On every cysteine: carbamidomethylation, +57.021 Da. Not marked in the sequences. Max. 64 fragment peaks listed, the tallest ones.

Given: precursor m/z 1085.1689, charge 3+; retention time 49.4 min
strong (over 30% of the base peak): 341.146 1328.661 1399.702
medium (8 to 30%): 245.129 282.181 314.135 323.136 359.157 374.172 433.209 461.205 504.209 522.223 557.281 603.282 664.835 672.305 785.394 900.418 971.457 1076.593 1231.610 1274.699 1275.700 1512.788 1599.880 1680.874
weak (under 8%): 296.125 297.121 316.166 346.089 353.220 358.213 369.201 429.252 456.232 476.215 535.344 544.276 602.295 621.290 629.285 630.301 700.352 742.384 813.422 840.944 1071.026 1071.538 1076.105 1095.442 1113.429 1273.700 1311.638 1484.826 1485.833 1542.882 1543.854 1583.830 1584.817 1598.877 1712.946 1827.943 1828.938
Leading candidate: ETQYVDDDFPTDFPAIAPFLADIDTSHGR
Posterior probability: 99%
Molecular formula: C146H209N35O50 | Theoretical neutral mass: 3252.4888 Da | Precursor error: -1.2 ppm | Intensity explained: 72% | Backbone bonds with an ion: 17 of 28 | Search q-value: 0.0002 | Observed mass: 3252.485 Da
Ions assigned: int(FP) = 245.13, int(PAI) = 282.18, int(PTD-H2O) = 296.13, int(PTD) = 314.14, int(FPA) = 316.17, b3-H2O = 341.15, int(DDD) = 346.09, int(PAIA) = 353.22, int(PFL) = 358.21, b3 = 359.16, y3 = 369.20, int(FPAI) = 429.25, y4 = 456.23, int(DFPT) = 461.21, b4-H2O = 504.21, b4 = 522.22, int(PFLAD) = 544.28, y5 = 557.28, b5-H2O = 603.28, b5 = 621.29, y12^2 = 664.84, y6 = 672.31, y13^2 = 700.35, y7 = 785.39, y16^2 = 840.94, y8 = 900.42, y9 = 971.46, y11 = 1231.61, y12-NH3 = 1311.64, y12 = 1328.66, y13 = 1399.70, y14 = 1512.79, y15 = 1583.83, y16 = 1680.87, y17 = 1827.94, y17 13C = 1828.94

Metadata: The sample under study is from Sus scrofa domesticus. Porcine hearts decellularized and processed to ECM hydrogel; bottom-up proteomics digestion; LC-MS/MS on Q Exactive HF. The sample: material: decellularized heart extracellular matrix hydrogel. Protease used: trypsin. Instrument: Q Exactive HF (fragmentation by HCD).